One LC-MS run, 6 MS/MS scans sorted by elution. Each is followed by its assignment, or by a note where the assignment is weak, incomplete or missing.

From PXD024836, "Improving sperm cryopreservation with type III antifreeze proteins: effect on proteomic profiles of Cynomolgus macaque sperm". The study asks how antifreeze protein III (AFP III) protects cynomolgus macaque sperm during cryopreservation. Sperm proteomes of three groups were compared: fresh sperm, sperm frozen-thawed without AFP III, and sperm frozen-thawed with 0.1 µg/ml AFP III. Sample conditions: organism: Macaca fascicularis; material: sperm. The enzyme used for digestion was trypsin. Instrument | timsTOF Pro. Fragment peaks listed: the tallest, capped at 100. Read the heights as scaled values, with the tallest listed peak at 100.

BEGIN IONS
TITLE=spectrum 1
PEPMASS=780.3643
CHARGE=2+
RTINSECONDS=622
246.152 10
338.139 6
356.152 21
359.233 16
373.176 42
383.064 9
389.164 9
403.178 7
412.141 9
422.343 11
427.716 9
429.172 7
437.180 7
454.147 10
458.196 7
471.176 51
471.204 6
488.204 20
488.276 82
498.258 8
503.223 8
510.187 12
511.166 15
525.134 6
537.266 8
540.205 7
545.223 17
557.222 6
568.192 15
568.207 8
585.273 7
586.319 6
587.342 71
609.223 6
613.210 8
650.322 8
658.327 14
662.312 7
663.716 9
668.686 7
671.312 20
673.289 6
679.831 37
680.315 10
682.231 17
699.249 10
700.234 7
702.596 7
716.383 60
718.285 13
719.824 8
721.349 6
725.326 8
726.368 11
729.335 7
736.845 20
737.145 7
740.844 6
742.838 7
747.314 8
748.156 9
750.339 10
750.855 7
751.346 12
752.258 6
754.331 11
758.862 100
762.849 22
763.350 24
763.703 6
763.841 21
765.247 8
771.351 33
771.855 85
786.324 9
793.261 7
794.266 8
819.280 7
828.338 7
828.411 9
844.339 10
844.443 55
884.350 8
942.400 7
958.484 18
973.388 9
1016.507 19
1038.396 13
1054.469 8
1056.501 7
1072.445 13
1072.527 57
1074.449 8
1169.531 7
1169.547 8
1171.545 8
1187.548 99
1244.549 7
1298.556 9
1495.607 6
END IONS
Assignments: 246.152: y2, 359.233: y3, 488.276: y4, 587.342: y5, 716.383: y6, 844.443: y7, 958.484: y8, 1072.527: y10, 1187.548: y11, 679.831: y12++, 736.845: y13++, 373.176: b3, 488.204: b4, 545.223: b5, 844.339: b8, 973.388: b9, 1072.445: b10, 1169.547: y11-H2O, 585.273: y11-H2O++, 671.312: y12-NH3++, 356.152: b3-NH3, 471.176: b4-NH3, 699.249: b7-NH3, 771.351: parent-H2O++, 771.855: parent-NH3++, 458.196: int(NK(+43.01)DG)
Candidate: SNK(+43.01)DGGNQEVEIAR
Match confidence: favoured
Not ruled out: (+43.01)-SNKDGGNQEVEIAR, outside chance
The doubt is over which residue is modified.

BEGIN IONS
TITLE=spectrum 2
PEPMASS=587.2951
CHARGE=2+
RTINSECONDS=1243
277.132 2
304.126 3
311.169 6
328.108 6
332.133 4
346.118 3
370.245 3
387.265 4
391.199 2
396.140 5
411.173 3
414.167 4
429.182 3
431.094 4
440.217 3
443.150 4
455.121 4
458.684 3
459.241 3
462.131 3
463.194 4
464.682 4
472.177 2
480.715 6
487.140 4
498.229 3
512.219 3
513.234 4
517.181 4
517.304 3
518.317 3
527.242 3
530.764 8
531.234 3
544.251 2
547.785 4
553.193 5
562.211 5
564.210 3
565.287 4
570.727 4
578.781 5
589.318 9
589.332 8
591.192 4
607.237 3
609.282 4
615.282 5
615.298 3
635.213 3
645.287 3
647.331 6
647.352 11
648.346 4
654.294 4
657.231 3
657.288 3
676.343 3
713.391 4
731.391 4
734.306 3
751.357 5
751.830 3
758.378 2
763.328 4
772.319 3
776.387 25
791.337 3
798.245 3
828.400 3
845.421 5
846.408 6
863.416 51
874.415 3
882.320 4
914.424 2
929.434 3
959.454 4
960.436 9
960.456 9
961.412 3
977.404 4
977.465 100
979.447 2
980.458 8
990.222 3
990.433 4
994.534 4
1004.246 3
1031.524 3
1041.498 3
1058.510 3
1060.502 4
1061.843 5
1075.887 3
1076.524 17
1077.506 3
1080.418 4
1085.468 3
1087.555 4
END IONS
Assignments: 387.265: y3, 518.317: y4, 647.352: y5, 776.387: y6, 863.416: y7, 977.465: y8, 1076.524: y9, 311.169: b3, 527.242: b5, 370.245: y3-NH3, 758.378: y6-H2O, 845.421: y7-H2O, 846.408: y7-NH3, 959.454: y8-H2O, 960.436: y8-NH3, 480.715: y8-NH3++, 1058.510: y9-H2O, 578.781: parent-NH3++
Candidate: PVNSEEMVLR
Match confidence: secure
Not ruled out: none found
Formula: C49H84N14O17S | Bonds covered: 7 of 9

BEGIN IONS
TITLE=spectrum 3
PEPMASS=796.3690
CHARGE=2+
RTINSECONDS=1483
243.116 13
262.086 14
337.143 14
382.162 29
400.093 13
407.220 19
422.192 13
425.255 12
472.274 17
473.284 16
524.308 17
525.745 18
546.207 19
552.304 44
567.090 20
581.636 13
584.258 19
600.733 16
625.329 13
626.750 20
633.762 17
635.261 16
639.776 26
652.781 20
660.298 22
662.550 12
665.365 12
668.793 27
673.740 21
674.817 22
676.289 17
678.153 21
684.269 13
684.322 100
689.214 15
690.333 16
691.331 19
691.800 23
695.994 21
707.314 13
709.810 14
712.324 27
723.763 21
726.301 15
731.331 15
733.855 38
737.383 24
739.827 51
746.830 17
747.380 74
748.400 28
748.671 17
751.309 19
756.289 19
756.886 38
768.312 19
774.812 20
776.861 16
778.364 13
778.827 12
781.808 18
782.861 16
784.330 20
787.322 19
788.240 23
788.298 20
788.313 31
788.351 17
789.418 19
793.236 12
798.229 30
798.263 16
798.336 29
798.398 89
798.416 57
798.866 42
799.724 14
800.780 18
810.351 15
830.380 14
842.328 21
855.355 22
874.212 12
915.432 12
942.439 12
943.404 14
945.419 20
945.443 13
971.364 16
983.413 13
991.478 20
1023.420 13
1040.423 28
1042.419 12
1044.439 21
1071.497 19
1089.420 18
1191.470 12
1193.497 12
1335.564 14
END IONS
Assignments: 472.274: y4, 768.312: y6, 855.355: y7, 983.413: y8, 1040.423: y9, 739.827: y13++, 552.304: b5, 737.383: b7, 751.309: y6-NH3, 942.439: y9-H3PO4, 1023.420: y9-NH3, 731.331: y13-NH3++, 407.220: b4-NH3, 524.308: a5, 747.380: parent-H3PO4++
Candidate: LPNVQGQSES(+79.97)PSIR
Match confidence: outside chance
Not ruled out: none found

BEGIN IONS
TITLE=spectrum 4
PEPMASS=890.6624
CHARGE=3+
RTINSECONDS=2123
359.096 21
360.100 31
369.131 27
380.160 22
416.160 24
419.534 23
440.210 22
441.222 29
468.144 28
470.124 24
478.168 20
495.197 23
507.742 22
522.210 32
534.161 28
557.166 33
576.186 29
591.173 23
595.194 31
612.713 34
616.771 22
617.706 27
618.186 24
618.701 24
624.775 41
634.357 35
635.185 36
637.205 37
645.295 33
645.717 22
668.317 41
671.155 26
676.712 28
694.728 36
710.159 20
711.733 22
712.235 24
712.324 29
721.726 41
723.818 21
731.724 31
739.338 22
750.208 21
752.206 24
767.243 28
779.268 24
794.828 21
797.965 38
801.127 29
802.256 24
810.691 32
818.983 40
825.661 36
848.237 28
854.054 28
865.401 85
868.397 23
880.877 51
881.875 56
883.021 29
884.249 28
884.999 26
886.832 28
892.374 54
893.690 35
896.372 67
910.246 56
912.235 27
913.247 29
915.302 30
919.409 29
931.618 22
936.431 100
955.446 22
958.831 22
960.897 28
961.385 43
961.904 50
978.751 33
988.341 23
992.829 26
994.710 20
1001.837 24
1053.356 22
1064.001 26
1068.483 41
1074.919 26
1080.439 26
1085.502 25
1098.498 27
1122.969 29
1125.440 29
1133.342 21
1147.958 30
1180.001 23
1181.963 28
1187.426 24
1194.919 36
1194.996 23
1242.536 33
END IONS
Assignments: 668.317: y5, 865.401: y7, 936.431: y8, 880.877: y16++, 960.897: y17++, 635.185: b5, 750.208: b6, 910.246: b7, 919.409: y8-NH3, 794.828: y14-H2O++, 359.096: b3-H2O, 1133.342: b10-H2O, 884.999: parent-NH3+++
Candidate: DTC(+57.02)EEDC(+57.02)PGSTMGYMAQS(-18.01)TQYEK
Match confidence: outside chance
Not ruled out: none found

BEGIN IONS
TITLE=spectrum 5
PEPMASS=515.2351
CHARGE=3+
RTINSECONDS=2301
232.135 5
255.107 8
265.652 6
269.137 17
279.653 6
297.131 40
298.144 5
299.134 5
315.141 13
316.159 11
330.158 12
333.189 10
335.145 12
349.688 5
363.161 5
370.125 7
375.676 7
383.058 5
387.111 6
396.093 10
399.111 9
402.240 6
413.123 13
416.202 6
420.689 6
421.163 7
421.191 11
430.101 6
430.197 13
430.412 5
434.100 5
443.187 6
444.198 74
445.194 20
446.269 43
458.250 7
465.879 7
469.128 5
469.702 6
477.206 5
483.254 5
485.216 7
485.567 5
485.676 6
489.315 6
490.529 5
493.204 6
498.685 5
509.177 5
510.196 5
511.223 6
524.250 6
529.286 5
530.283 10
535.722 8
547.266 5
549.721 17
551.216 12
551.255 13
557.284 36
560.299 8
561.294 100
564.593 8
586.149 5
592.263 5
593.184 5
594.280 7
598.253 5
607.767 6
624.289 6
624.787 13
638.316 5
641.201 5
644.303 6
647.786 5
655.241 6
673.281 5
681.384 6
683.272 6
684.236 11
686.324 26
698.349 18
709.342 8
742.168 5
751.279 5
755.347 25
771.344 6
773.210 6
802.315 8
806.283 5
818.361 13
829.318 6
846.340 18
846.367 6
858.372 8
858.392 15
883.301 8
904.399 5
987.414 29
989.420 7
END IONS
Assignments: 232.135: y2, 333.189: y3, 446.269: y4, 561.294: y5, 698.349: y6, 349.688: y6++, 858.392: y7, 485.216: y8++, 315.141: b2, 686.324: b5, 846.367: b6, 549.721: b8++, 316.159: y3-NH3, 420.689: y7-H2O++, 421.191: y7-NH3++, 297.131: b2-H2O, 444.198: b3-H2O, 445.194: b3-NH3, 557.284: b4-H2O, 829.318: b6-NH3, 647.786: b10-H2O++, 818.361: a6, 413.123: int(C(+57.02)HD)
Candidate: QWFIE(-18.01)C(+57.02)HDLTGR
Match confidence: favoured
Not ruled out: none found

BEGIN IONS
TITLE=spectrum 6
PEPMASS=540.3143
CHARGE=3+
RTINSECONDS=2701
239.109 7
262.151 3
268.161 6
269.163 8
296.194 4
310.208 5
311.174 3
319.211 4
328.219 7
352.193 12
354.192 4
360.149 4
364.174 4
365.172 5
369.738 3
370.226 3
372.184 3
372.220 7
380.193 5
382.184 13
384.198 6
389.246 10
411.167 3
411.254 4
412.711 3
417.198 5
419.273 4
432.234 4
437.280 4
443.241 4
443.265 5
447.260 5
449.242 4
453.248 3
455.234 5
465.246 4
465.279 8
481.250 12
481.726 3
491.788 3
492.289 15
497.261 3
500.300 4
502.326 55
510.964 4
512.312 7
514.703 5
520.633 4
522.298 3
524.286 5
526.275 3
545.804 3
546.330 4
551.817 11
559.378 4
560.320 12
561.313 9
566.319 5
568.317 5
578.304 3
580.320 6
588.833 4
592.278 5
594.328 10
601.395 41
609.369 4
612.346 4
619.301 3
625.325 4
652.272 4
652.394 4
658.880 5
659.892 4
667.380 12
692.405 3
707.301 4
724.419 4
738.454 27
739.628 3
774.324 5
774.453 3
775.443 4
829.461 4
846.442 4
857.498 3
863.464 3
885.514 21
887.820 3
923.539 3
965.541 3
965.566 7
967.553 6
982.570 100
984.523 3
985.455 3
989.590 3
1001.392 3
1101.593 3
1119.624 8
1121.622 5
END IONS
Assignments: 389.246: y3, 502.326: y4, 601.395: y5, 738.454: y6, 369.738: y6++, 885.514: y7, 443.265: y7++, 982.570: y8, 491.788: y8++, 1119.624: y9, 560.320: y9++, 667.380: y11++, 774.453: y13++, 500.300: b5, 372.220: y3-NH3, 965.541: y8-NH3, 658.880: y11-NH3++, 268.161: b3-H2O, 863.464: b8-H2O, 432.234: b8-H2O++, 239.109: int(TH), 310.208: int(TLI-H2O), 328.219: int(TLI), 352.193: int(ITH), 382.184: int(HPF), 384.198: int(FHV), 449.242: int(ITHP), 465.279: int(LITH), 481.250: int(PFHV), 594.328: int(PFHVI)
Candidate: ATLITHPFHVITLR
Match confidence: secure
Not ruled out: none found
Formula: C76H123N21O18 | Bonds covered: 9 of 13